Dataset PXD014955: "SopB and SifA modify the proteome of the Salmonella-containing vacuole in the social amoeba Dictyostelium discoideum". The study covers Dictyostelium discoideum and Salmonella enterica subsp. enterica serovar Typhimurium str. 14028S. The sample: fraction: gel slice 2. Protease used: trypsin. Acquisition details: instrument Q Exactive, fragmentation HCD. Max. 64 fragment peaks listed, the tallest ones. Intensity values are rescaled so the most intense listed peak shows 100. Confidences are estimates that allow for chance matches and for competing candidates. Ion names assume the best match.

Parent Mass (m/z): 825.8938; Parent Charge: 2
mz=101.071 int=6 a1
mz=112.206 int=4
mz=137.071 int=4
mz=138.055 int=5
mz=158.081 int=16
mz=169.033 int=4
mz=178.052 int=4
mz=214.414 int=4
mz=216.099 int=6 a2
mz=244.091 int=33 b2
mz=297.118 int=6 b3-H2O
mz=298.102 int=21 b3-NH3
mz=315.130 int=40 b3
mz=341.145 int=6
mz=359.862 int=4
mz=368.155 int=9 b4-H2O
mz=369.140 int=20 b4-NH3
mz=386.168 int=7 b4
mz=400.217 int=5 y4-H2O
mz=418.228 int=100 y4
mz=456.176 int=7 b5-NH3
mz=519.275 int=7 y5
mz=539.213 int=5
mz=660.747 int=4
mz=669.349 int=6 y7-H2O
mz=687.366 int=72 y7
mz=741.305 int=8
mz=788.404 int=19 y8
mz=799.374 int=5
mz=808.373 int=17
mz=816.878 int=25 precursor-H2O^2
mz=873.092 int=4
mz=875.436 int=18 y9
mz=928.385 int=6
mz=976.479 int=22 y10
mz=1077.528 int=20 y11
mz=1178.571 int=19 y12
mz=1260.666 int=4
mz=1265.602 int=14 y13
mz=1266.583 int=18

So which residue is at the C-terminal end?
Lysine, written K.

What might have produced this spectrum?
QDAASTTTSTPATPSSK, probability 99%

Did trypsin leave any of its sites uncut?
Zero.

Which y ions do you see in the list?
y4, y5, y7, y8, y9, y10, y11, y12 and y13.

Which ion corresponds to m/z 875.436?
That's y9 at m/z 875.436, in other words the last 9 residues (STPATPSSK), charge 1+.

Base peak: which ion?
Ion: y4. m/z: 418.228. Corresponds to the last 4 residues (PSSK), charge 1+.